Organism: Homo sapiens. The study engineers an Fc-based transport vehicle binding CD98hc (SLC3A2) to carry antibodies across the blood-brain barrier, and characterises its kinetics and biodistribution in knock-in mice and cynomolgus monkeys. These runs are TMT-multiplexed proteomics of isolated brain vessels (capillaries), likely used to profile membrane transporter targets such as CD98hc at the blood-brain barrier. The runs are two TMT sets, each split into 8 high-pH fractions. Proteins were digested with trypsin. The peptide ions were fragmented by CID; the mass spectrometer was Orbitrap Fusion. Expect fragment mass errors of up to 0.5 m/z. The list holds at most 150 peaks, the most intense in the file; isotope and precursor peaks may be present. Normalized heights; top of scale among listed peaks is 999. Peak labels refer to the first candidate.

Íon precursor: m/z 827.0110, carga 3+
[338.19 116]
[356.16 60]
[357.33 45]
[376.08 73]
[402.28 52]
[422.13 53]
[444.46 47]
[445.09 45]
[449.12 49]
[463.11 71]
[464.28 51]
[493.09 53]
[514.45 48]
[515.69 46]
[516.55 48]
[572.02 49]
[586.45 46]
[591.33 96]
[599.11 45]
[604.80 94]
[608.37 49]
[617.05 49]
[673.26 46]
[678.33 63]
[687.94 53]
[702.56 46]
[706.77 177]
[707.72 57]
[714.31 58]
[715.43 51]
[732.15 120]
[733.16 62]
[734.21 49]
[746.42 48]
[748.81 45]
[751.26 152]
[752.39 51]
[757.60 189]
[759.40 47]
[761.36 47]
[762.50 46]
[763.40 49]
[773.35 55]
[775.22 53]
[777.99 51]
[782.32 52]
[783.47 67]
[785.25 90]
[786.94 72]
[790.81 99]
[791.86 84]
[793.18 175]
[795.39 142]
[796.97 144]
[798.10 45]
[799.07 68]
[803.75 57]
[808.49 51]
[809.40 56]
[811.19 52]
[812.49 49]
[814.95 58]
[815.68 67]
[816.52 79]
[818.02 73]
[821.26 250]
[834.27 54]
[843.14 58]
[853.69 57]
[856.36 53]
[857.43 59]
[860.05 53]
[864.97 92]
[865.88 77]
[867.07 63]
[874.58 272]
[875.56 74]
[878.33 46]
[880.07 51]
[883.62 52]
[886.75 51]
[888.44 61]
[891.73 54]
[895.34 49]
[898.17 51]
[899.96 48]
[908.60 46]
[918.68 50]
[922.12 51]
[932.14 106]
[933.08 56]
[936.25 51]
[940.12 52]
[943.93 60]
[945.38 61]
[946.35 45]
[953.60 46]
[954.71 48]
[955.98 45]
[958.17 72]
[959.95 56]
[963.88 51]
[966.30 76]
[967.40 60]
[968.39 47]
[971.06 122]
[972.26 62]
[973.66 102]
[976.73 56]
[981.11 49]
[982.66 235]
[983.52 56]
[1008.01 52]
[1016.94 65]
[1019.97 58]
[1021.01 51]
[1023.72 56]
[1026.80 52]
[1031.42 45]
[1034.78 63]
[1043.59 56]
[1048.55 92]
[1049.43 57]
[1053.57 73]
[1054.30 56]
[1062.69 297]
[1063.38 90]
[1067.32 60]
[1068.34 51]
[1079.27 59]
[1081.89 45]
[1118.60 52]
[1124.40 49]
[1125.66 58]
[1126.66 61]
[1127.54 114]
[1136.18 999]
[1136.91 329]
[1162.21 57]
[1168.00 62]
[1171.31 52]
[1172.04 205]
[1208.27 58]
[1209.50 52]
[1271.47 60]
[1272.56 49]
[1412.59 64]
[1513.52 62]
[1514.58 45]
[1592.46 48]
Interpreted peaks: b3-H2O at 338.19; b3 at 356.16; y3 at 591.33; y7²⁺ at 604.80; y9²⁺ at 706.77; b6 at 732.15; b6 iso1 at 733.16; y4 at 751.26; y4 iso1 at 752.39; y10²⁺ or y16³⁺ at 757.60; y11²⁺ at 793.18; precursor-H2O³⁺ at 821.26; b14²⁺ at 864.97; y12²⁺ at 874.58; y5 at 888.44; b7 at 895.34; y13²⁺ at 932.14; b8 at 966.30; y14-H2O²⁺ or y14-NH3²⁺ at 973.66; y14²⁺ at 982.66; y6 at 1048.55; y6 iso1 at 1049.43; y15²⁺ at 1062.69; b9 at 1067.32; b9 iso1 at 1068.34; b10 at 1124.40; y16²⁺ at 1136.18; b11 at 1271.47; b11 iso1 at 1272.56; y9 at 1412.59; y10 at 1513.52; y10 iso1 at 1514.58
Assignment: HAFC(+57.02)TDYATGFC(+57.02)C(+57.02)HC(+57.02)QSK(+229.16) (confidence 99%)
Molecular formula: C101[13C]4H152N29[15N]O32S4
Monoisotopic mass: 2478.0176 Da
Precursor mass error: -2.6 ppm
Matched intensity: 38%
Bonds covered: 14 of 17
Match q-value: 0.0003
Protein match: Nidogen-2 (NID2, Q14112)
Observed mass: 2478.011 Da
Residues the ladder does not order: H1-A2, Q16-K18